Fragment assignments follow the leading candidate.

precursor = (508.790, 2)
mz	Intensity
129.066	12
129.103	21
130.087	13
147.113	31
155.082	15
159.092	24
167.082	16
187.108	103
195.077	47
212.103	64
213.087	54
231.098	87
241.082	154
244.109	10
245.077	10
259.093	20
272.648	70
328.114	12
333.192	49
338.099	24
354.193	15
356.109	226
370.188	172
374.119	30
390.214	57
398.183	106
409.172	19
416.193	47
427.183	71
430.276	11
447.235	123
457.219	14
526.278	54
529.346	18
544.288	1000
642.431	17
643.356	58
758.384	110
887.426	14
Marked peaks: y4 430.28, y5 529.35, y6 642.43
Putative peptide: SDTALVIAAR
ID confidence: probable, 90%
Mods: none | Calculated mass: 1015.5662 Da | Bond coverage: 3 of 9 | Precursor neutral mass: 1015.565 Da | Residues whose order the peaks leave open: S1-A4, I7-R10
Looks chimeric with: EEDVPGGWK, 2+, precursor 508.74. Ions: y1 147.11, b2 259.09, y2 333.19, b3 374.12, y3 390.21, y4 447.24, y5 544.29, y6 643.36, y7 758.38, y8 887.43

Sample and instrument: Species sampled: Moorella thermoacetica ATCC 39073. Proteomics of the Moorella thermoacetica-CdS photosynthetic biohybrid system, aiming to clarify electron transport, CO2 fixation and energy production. Conditions of this sample: strain: ATCC 39073. Digest: trypsin. Spectra were acquired by HCD fragmentation; the instrument was Orbitrap Fusion Lumos.